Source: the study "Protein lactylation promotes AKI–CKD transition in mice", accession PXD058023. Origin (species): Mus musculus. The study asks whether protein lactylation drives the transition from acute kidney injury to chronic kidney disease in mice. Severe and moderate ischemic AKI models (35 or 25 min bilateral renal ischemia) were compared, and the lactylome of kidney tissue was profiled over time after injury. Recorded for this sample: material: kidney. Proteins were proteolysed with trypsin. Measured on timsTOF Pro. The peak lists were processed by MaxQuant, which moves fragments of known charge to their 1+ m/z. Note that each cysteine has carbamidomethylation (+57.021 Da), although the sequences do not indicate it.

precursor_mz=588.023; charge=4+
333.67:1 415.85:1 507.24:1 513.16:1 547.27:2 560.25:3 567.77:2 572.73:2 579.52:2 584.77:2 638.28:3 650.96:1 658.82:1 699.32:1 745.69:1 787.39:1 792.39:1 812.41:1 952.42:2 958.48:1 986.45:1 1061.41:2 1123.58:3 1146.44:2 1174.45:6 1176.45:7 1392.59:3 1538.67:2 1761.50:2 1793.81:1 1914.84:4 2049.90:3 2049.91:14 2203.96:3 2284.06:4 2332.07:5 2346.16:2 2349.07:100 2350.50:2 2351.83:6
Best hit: LWHTSSVFFHSPM(ox)HEYAEK
Conf.: 60%
Other candidates: none
Fragment annotation:
  638.28 y16³⁺
  958.48 b8
  1538.67 y12
  1793.81 y15-H2O
  2049.91 y17
  2349.07 precursor